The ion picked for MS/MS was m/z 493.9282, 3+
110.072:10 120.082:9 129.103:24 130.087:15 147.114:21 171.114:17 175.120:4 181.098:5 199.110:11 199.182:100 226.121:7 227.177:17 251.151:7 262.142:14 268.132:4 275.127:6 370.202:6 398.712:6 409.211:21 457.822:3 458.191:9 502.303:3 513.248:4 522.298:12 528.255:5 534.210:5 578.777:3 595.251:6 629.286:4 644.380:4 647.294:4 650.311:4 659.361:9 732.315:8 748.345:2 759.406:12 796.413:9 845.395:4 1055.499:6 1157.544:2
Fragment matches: 110.072 imm H; 120.082 imm F; 129.103 y1-H2O; 130.087 y1-NH3; 147.114 y1; 171.114 int PT-CO; 181.098 int PT-H2O; 199.110 int PT; 199.182 a2; 227.177 b2; 251.151 int HI; 262.142 y2; 275.127 int HH; 398.712 y6^2; 409.211 y3; 458.191 int PTSGD; 513.248 int HIFN(deam); 522.298 y4; 528.255 y9^2; 578.777 y10^2; 595.251 int PTSGDH; 659.361 y5; 796.413 y6; 1055.499 y9
Match: IIPTSGDHHIFN(deam)K
Confidence: high, 99%
Not ruled out: none
Chemical formula: C67H102N18O20
Calculated monoisotopic mass: 1478.7518 Da
Mass error: +7.4 ppm
Explained intensity: 81%
Backbone bonds with an ion: 9 of 12
Species: Homo sapiens
Residues whose order the peaks leave open: S5-D7

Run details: The sample derives from Homo sapiens. For digestion, trypsin was used. For these spectra the fragmentation method was HCD.